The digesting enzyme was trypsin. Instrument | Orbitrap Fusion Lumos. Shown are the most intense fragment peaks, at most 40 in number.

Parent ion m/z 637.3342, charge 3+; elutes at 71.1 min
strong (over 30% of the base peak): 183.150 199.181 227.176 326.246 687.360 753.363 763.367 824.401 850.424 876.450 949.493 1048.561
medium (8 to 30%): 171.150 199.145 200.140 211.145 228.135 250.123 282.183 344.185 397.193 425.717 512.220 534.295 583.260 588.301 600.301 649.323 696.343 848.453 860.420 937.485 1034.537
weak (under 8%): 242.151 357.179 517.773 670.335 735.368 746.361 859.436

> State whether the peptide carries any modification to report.
None.

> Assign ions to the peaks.
- 824.401: y8
- 876.450: b7
- 753.363: y7
- 763.367: b6
- 583.260: y5
- 1034.537: y10
- 397.193: y3
- 200.140: a2
- 937.485: y9
- 512.220: y4
- 600.301: b5
- 228.135: b2
- 848.453: a7
- 696.343: y6
- 250.123: y2
- 534.295: internal KEYL
- 282.183: internal PIA
- 517.773: y10^2+
- 357.179: internal GLAD
- 242.151: internal IAG
- 735.368: a6

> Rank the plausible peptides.
1) NLDKEYLPIAGLADFCK (99%)

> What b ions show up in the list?
b2, b5, b6 and b7.